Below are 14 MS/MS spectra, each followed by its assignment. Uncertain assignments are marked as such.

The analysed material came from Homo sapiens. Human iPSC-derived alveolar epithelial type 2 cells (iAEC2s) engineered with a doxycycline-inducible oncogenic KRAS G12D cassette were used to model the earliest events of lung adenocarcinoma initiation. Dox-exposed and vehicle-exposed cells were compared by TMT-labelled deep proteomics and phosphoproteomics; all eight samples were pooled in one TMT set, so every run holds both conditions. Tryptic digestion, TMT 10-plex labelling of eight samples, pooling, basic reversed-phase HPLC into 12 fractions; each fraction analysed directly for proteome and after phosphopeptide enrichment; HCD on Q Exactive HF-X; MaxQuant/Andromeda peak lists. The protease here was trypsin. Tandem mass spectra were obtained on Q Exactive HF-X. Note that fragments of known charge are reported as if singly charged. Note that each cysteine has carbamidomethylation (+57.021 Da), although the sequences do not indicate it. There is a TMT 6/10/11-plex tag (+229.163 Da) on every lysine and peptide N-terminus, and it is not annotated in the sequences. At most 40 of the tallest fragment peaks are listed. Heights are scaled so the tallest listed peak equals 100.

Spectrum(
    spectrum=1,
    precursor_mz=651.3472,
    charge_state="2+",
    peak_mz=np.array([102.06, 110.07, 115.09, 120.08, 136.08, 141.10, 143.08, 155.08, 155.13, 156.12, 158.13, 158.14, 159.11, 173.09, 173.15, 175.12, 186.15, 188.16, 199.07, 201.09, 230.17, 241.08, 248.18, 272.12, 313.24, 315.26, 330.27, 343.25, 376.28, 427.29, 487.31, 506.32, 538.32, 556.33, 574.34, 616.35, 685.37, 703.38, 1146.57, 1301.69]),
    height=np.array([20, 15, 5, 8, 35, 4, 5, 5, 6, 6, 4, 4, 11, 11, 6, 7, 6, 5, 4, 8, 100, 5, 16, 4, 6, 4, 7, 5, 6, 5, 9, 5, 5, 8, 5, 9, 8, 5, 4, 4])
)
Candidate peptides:
  IYLCGFSGR (0.90)
PTMs: only the fixed ones
Elemental formula: C56[13C]4H93N14[15N]O15S
Observed mass: 1300.680 Da
Residues whose order the peaks leave open: L3-G8
Annotated peaks: y(1) at 175.12, b(1) at 343.25, b(2) at 506.32, a(1) at 315.26, p at 1301.69, imm. F at 120.08, imm. Y at 136.08, intact tag at 230.17

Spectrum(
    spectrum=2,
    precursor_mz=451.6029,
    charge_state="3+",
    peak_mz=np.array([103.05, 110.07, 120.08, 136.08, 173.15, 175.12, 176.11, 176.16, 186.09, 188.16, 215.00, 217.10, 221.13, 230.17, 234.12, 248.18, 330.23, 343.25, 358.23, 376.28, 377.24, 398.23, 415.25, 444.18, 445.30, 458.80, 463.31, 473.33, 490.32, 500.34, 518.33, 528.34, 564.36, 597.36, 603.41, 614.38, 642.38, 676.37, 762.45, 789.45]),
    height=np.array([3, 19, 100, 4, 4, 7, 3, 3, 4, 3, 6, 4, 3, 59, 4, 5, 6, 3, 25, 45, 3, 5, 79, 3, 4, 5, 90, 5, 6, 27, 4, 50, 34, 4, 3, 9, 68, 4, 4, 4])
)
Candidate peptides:
  QGLNFTSK (0.99)
PTMs: only the fixed ones
Elemental formula: C55[13C]8H103N13[15N]2O17
Observed mass: 1351.787 Da
Residues whose order the peaks leave open: none
Annotated peaks: y(1) at 376.28, y(2) at 463.31, y(3) at 564.36, b(1) at 358.23, b(2) at 415.25, b(3) at 528.34, b(4) at 642.38, b(5) at 789.45, y(2)-H2O at 445.30, b(2)-NH3 at 398.23, a(1) at 330.23, a(3) at 500.34, a(4) at 614.38, imm. F at 120.08, intact tag at 230.17

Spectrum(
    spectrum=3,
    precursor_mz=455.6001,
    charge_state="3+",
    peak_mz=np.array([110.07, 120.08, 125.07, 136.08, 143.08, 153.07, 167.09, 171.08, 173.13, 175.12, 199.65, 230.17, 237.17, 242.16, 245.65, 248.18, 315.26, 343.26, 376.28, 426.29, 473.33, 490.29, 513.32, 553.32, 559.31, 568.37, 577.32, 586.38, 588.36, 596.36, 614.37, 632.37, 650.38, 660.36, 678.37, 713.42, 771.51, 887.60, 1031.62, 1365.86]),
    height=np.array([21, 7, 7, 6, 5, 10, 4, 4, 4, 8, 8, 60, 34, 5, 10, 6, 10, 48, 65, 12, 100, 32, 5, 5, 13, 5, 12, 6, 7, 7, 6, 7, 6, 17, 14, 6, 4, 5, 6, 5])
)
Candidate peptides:
  LM(ox)STVDPK (0.99)
PTMs: oxidation on M2
Elemental formula: C54[13C]8H107N11[15N]2O18S
Observed mass: 1363.778 Da
Residues whose order the peaks leave open: none
Annotated peaks: y(1) at 376.28, y(2) at 473.33, y(2)++ at 237.17, y(3) at 588.36, b(1) at 343.26, b(2) at 490.29, b(3) at 577.32, b(4) at 678.37, b(2)-CH4SO at 426.29, b(3)-CH4SO at 513.32, b(3)-H2O at 559.31, b(4)-CH4SO at 614.37, b(4)-H2O at 660.36, a(1) at 315.26, a(4) at 650.38, intact tag at 230.17

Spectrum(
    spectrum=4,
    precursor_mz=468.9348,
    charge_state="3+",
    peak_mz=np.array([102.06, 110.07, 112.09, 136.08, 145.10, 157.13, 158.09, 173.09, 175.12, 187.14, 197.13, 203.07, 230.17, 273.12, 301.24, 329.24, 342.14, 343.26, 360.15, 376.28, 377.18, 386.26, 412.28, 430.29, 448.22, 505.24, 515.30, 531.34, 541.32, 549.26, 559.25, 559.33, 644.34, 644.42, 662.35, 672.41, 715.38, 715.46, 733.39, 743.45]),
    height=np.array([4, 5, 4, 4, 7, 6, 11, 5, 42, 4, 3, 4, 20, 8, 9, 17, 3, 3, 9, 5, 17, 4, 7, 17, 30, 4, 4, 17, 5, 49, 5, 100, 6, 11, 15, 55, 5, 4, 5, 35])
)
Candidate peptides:
  VTELALTASDR (0.99)
PTMs: only the fixed ones
Elemental formula: C57[13C]4H106N15[15N]O21
Observed mass: 1403.783 Da
Residues whose order the peaks leave open: S9-D10
Annotated peaks: y(1) at 175.12, y(3) at 377.18, y(4) at 448.22, y(5) at 549.26, y(6) at 662.35, y(7) at 733.39, b(1) at 329.24, b(2) at 430.29, b(3) at 559.33, b(4) at 672.41, b(5) at 743.45, y(1)-NH3 at 158.09, y(2)-NH3 at 273.12, y(3)-NH3 at 360.15, y(6)-H2O at 644.34, y(7)-H2O at 715.38, b(2)-H2O at 412.28, b(3)-H2O at 541.32, a(1) at 301.24, a(3) at 531.34, a(4) at 644.42, a(5) at 715.46, TA-CO internal at 145.10, TA internal at 173.09, SD internal at 203.07, imm. E at 102.06, imm. R-NH3 at 112.09, intact tag at 230.17

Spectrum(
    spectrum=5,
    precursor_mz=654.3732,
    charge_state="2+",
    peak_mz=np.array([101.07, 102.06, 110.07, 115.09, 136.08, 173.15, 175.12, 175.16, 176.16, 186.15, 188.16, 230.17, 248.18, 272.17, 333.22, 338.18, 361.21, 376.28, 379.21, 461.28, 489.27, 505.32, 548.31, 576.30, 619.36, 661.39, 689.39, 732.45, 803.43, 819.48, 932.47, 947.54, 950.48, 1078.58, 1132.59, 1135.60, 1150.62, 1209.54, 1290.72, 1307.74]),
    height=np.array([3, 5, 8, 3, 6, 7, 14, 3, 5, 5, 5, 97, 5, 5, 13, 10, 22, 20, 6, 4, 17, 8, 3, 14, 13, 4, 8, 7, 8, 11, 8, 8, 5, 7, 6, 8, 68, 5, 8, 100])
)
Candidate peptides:
  MQSLNEK (0.99)
PTMs: only the fixed ones
Elemental formula: C50[13C]8H100N12[15N]2O17S
Observed mass: 1306.732 Da
Residues whose order the peaks leave open: none
Annotated peaks: y(1) at 376.28, y(2) at 505.32, y(3) at 619.36, y(4) at 732.45, y(5) at 819.48, y(6) at 947.54, b(1) at 361.21, b(2) at 489.27, b(3) at 576.30, b(4) at 689.39, b(5) at 803.43, b(6) at 932.47, a(1) at 333.22, a(2) at 461.28, a(3) at 548.31, a(4) at 661.39, p at 1307.74, imm. Q at 101.07, imm. E at 102.06, intact tag at 230.17

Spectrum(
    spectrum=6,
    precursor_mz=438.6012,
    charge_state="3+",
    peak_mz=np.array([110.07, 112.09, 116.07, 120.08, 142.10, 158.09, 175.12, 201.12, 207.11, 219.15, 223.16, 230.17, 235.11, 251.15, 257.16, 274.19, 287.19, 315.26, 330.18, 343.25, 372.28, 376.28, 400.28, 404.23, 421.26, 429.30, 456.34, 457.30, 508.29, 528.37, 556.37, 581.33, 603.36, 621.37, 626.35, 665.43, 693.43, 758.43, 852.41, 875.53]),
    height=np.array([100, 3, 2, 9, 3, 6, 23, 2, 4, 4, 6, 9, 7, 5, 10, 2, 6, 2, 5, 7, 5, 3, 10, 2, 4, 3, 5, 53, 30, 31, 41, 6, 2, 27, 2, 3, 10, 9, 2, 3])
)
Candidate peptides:
  GLGVHLSFVR (0.99)
PTMs: only the fixed ones
Elemental formula: C58[13C]4H101N16[15N]O14
Observed mass: 1312.782 Da
Residues whose order the peaks leave open: none
Annotated peaks: y(1) at 175.12, y(2) at 274.19, y(3) at 421.26, y(4) at 508.29, y(5) at 621.37, y(6) at 758.43, b(1) at 287.19, b(2) at 400.28, b(3) at 457.30, b(4) at 556.37, b(5) at 693.43, y(1)-NH3 at 158.09, y(2)-NH3 at 257.16, y(3)-NH3 at 404.23, y(5)-H2O at 603.36, b(7)-H2O at 875.53, a(2) at 372.28, a(3) at 429.30, a(4) at 528.37, a(5) at 665.43, LS internal at 201.12, SF-CO internal at 207.11, HL-CO internal at 223.16, SF internal at 235.11, HL internal at 251.15, imm. H at 110.07, imm. R-NH3 at 112.09, imm. F at 120.08, intact tag at 230.17

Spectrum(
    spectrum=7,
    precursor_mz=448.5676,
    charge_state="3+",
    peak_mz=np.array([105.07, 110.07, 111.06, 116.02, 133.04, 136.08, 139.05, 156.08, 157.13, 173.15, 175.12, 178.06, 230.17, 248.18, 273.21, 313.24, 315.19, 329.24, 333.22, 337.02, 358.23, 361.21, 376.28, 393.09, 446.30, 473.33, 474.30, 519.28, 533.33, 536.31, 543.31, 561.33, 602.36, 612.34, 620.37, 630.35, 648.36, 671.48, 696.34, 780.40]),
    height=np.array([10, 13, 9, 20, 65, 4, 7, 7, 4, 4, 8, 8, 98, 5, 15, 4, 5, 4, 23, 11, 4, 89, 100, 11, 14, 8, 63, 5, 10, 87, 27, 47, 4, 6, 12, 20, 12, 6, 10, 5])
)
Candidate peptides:
  MLSSCCK (0.99)
PTMs: only the fixed ones
Elemental formula: C49[13C]8H100N12[15N]2O16S3
Observed mass: 1342.681 Da
Residues whose order the peaks leave open: none
Annotated peaks: y(1) at 376.28, y(2) at 536.31, y(3) at 696.34, b(1) at 361.21, b(2) at 474.30, b(3) at 561.33, b(4) at 648.36, y(2)-NH3 at 519.28, b(3)-H2O at 543.31, b(4)-H2O at 630.35, a(1) at 333.22, a(2) at 446.30, a(3) at 533.33, a(4) at 620.37, imm. C(cam) at 133.04, intact tag at 230.17

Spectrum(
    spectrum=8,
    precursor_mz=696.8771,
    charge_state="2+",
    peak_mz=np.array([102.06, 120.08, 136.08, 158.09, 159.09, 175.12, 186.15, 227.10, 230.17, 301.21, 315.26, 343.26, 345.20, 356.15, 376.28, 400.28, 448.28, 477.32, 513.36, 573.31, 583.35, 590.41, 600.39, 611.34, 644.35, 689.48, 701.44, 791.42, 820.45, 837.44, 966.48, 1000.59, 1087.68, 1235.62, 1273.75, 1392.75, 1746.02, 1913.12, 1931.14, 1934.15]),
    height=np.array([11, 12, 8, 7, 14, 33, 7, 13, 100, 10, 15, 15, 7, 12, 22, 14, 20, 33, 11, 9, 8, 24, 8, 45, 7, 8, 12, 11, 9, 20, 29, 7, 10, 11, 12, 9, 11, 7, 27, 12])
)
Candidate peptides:
  DIDAFWLQR (0.99)
PTMs: only the fixed ones
Elemental formula: C62[13C]4H98N15[15N]O17
Observed mass: 1391.740 Da
Residues whose order the peaks leave open: I2-D3, W6-Q8
Annotated peaks: y(1) at 175.12, y(6) at 820.45, b(1) at 345.20, b(3) at 573.31, b(4) at 644.35, b(5) at 791.42, y(1)-NH3 at 158.09, p at 1392.75, imm. F at 120.08, imm. W at 159.09, intact tag at 230.17

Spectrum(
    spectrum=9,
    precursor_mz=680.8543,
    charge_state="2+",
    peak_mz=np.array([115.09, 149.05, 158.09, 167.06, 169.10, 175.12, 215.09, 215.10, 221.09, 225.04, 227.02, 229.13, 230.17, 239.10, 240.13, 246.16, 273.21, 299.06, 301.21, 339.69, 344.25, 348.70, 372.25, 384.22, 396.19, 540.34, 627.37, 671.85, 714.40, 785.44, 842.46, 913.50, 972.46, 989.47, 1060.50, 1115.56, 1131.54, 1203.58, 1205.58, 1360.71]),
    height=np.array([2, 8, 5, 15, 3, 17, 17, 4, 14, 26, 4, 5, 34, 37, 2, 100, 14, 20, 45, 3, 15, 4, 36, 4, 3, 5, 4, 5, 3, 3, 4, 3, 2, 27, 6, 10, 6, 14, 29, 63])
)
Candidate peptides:
  AAPASSAGASDAR (0.99)
PTMs: only the fixed ones
Elemental formula: C52[13C]4H94N17[15N]O21
Observed mass: 1359.694 Da
Residues whose order the peaks leave open: P3-A4, S10-D11
Annotated peaks: y(1) at 175.12, y(2) at 246.16, y(11) at 989.47, y(12) at 1060.50, b(1) at 301.21, b(2) at 372.25, b(4) at 540.34, b(5) at 627.37, b(6) at 714.40, b(7) at 785.44, b(8) at 842.46, b(9) at 913.50, b(11) at 1115.56, y(1)-NH3 at 158.09, y(2)-NH3 at 229.13, a(1) at 273.21, a(2) at 344.25, p-H2O++ at 671.85, p at 1360.71, AP internal at 169.10, APA internal at 240.13, intact tag at 230.17

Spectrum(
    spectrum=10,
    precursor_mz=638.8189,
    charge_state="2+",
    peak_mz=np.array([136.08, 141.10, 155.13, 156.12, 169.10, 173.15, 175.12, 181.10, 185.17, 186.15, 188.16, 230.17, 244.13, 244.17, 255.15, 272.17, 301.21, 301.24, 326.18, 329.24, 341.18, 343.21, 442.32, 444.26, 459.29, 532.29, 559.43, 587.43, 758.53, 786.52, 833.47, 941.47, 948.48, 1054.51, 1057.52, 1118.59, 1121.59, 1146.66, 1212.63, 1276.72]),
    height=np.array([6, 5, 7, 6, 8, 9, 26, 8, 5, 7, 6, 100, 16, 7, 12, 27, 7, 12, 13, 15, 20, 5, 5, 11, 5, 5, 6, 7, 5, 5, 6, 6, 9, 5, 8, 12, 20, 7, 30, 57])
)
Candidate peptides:
  AWAGGM(ox)GEPR (0.90)
PTMs: oxidation on M6
Elemental formula: C52[13C]4H86N15[15N]O16S
Observed mass: 1275.623 Da
Residues whose order the peaks leave open: W2-E8
Annotated peaks: y(1) at 175.12, y(2) at 272.17, b(1) at 301.21, y(2)-NH3 at 255.15, b(8)-CH4SO at 941.47, a(2) at 459.29, intact tag at 230.17

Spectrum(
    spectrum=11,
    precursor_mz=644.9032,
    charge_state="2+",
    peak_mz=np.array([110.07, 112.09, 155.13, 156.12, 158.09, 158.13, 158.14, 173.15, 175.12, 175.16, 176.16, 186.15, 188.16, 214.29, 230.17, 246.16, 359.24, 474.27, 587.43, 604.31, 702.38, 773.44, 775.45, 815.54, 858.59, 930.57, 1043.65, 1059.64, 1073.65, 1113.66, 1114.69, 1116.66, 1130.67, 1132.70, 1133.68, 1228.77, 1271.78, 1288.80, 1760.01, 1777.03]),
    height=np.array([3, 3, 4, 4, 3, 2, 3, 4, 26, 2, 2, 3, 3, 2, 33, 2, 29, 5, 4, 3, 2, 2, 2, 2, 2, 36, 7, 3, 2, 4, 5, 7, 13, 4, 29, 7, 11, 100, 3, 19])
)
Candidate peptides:
  KVEDLAR (0.95)
PTMs: only the fixed ones
Elemental formula: C51[13C]8H103N13[15N]2O16
Observed mass: 1287.792 Da
Residues whose order the peaks leave open: V2-E3
Annotated peaks: y(1) at 175.12, y(2) at 246.16, y(3) at 359.24, y(4) at 474.27, y(6) at 702.38, b(1) at 587.43, b(3) at 815.54, b(4) at 930.57, b(5) at 1043.65, b(6) at 1114.69, y(1)-NH3 at 158.09, p at 1288.80, imm. R-NH3 at 112.09, intact tag at 230.17

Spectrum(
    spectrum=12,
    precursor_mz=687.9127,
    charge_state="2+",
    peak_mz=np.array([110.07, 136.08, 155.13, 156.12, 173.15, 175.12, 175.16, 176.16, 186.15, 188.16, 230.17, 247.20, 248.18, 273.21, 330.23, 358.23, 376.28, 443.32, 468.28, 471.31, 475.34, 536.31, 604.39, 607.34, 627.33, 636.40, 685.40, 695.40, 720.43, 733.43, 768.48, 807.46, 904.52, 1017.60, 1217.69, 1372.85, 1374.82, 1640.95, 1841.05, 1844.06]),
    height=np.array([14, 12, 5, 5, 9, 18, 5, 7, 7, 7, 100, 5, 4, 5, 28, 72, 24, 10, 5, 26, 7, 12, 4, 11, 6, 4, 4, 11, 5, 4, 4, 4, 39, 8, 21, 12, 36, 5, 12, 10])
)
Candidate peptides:
  QLPSLACK (0.99)
PTMs: only the fixed ones
Elemental formula: C55[13C]8H109N13[15N]2O16S
Observed mass: 1373.811 Da
Residues whose order the peaks leave open: none
Annotated peaks: y(1) at 376.28, y(2) at 536.31, y(3) at 607.34, y(4) at 720.43, y(5) at 807.46, y(6) at 904.52, y(7) at 1017.60, b(1) at 358.23, b(2) at 471.31, b(5) at 768.48, a(1) at 330.23, a(2) at 443.32, p at 1374.82, intact tag at 230.17

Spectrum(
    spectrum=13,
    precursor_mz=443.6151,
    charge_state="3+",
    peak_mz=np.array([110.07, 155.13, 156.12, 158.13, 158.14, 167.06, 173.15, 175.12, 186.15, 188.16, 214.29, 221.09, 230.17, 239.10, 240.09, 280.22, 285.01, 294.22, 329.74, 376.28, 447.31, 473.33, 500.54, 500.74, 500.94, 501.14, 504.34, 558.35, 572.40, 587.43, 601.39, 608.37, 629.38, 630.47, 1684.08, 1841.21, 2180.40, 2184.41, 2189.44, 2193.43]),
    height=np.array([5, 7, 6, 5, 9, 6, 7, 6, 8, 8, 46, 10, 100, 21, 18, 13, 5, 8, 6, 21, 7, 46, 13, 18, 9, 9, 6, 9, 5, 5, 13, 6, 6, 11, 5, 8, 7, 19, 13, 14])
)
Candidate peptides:
  SLQAVPGAK (0.90)
PTMs: only the fixed ones
Elemental formula: C54[13C]8H107N13[15N]2O16
Observed mass: 1327.823 Da
Residues whose order the peaks leave open: S1-Q3
Annotated peaks: y(1) at 376.28, y(2) at 447.31, y(3) at 504.34, y(4) at 601.39, b(3) at 558.35, b(4) at 629.38, intact tag at 230.17

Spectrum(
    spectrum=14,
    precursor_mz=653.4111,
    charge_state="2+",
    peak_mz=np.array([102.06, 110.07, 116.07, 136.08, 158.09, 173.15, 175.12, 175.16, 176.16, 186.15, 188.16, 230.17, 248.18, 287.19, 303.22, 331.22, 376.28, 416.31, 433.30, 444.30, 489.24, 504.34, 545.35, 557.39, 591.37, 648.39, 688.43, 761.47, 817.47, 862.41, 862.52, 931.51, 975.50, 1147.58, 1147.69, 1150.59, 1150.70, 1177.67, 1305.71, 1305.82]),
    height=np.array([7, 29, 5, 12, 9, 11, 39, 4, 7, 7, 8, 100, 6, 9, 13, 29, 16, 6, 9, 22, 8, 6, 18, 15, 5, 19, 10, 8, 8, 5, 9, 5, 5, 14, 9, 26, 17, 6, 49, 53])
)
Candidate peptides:
  TITIGSAGK (0.80)
  TLTIGSAGK (0.15)
Leucine and isoleucine cannot be told apart here.
Observed mass: 1304.808 Da
Annotated peaks (first sequence): y(1) at 376.28, y(2) at 433.30, y(3) at 504.34, y(4) at 591.37, y(5) at 648.39, y(6) at 761.47, y(7) at 862.52, b(1) at 331.22, b(2) at 444.30, b(3) at 545.35, a(1) at 303.22, a(2) at 416.31, p at 1305.82, intact tag at 230.17